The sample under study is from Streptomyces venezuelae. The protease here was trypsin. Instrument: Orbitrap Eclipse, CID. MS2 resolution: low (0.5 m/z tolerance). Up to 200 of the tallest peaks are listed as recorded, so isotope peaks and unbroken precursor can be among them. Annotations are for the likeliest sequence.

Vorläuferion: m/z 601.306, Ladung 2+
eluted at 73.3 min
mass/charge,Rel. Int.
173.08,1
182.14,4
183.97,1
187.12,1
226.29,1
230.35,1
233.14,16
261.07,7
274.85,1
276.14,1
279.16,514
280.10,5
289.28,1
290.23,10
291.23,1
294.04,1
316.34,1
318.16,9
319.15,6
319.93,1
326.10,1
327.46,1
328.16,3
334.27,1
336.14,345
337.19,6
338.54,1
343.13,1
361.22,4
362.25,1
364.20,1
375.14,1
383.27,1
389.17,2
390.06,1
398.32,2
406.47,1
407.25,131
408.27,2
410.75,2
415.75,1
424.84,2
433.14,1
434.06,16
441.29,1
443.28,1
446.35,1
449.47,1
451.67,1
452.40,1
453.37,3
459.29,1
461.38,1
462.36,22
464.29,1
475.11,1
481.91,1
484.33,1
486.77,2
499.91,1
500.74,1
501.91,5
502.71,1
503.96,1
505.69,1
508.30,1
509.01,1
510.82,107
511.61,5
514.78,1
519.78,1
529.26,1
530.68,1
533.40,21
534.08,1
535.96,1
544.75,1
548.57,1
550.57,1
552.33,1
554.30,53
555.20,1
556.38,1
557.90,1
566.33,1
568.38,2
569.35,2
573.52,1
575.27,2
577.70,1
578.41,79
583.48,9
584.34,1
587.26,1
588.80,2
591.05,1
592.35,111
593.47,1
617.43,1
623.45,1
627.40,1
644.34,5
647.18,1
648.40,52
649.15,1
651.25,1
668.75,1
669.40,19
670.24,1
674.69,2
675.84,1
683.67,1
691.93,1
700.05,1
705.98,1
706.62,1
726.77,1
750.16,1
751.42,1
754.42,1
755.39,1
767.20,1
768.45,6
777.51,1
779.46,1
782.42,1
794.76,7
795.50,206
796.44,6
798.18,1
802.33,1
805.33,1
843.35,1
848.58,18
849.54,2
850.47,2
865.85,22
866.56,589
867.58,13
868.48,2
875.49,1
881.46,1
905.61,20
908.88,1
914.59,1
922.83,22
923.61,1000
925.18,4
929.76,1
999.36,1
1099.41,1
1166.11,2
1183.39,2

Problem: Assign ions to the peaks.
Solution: y2 at 279.16, y3 at 336.14, y4 at 407.25, y4 M+1 at 408.27, b2 at 533.40, y5 at 554.30, y5 M+1 at 555.20, prec-H2O^2 at 592.35, b3 at 648.40, b4 at 795.50, b4 M+1 at 796.44, b5 at 866.56, b5 M+1 at 867.58, b6 at 923.61

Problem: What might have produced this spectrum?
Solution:
#1 (+304.21)-EVDFAGPY (secure, 99%)

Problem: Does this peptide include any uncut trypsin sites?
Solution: It has none.